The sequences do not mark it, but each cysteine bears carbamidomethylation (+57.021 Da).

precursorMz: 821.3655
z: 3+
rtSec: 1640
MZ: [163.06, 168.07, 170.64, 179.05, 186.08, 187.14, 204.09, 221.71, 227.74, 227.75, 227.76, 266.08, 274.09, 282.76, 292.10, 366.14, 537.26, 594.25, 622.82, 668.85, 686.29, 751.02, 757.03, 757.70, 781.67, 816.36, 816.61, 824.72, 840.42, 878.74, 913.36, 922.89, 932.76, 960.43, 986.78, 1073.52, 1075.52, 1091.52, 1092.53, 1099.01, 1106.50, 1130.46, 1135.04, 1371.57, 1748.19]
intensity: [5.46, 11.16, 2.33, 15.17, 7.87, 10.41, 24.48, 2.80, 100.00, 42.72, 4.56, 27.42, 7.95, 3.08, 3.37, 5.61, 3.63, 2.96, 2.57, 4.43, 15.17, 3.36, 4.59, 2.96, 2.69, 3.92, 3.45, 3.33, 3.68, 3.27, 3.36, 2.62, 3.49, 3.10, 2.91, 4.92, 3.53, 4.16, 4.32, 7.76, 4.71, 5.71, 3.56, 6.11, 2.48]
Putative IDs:
#1 TLSQSSESGTLPSGPPGHTM(+15.99)EVSC: 55%
Precursor neutral mass: 2461.075 Da
Labelled peaks: {"266.08": "y2", "179.05": "y1", "686.29": "y13^2+", "187.14": "a2", "1099.01": "b22^2+", "1371.57": "y13", "1130.46": "y10", "1073.52": "b11-H2O", "1091.52": "b11", "960.43": "b10-H2O", "594.25": "y11^2+"}

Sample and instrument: Protease: trypsin. Fragmented by HCD.